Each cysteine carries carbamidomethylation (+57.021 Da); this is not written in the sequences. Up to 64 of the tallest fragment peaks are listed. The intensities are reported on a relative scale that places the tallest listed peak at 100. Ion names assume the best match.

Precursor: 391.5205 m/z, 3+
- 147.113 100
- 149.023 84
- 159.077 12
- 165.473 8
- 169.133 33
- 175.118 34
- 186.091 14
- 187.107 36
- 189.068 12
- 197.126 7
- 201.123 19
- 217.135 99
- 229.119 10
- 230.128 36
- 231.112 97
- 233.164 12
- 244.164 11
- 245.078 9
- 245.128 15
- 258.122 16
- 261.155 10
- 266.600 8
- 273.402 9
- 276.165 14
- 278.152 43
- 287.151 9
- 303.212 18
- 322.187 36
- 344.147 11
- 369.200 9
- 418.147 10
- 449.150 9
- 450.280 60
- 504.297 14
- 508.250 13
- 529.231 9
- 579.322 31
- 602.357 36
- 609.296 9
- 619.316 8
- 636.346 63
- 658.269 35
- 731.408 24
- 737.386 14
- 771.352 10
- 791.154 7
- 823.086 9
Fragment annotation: y1 147.113 | y3-NH3++ 217.135 | y5 636.346 | y3 450.280 | y4 579.322 | y2 303.212 | b2-H2O 258.122 | y6 737.386 | b3-H2O 418.147 | y6++ 369.200 | y5-NH3 619.316
Best candidate: QFCTGEFRK
P(correct): 99%
Mods: only the fixed ones | Molecular formula: C51H77N15O15S | Calculated mass: 1171.5444 Da | Precursor error: -4.1 ppm | Share of listed intensity explained: 36% | Species: Homo sapiens | Observed mass: 1171.540 Da

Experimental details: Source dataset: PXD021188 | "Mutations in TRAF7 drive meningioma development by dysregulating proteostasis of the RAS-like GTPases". The sample was obtained from Homo sapiens. Protease: trypsin. These spectra were measured on Q Exactive HF.